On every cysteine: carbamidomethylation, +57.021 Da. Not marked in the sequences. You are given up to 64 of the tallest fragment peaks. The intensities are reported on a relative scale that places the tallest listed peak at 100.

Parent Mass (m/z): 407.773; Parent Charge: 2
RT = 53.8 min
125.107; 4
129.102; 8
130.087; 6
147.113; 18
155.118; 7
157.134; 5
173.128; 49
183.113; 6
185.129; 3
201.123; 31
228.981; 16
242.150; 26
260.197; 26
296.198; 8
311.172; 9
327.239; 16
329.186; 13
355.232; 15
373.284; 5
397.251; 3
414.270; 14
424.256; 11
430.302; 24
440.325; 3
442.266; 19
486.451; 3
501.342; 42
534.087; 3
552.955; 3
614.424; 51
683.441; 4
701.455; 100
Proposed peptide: LSLAGLIK
Probability correct: 99%
Modified residues: none
Formula: C38H71N9O10
Calculated mass: 813.5324 Da
Bond coverage: 7 of 7
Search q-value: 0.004
Labelled peaks: 129.102 y1-H2O, 130.087 y1-NH3, 147.113 y1, 157.134 internal-LA-CO, 173.128 a2, 183.113 b2-H2O, 185.129 internal-LA, 201.123 b2, 242.150 internal-LAG, 260.197 y2, 296.198 b3-H2O, 355.232 internal-LAGL, 373.284 y3, 414.270 a5, 424.256 b5-H2O, 430.302 y4, 442.266 b5, 501.342 y5, 614.424 y6, 683.441 y7-H2O, 701.455 y7

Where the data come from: Conditions of this sample: organism: Metallosphaera javensis and Candidatus Micrarchaeota ARM-1; material: whole cells; treatment: co-culture with symbiont ARM-1. The sample was digested using trypsin. The peptide ions were fragmented by HCD; the mass spectrometer was Orbitrap Exploris 480.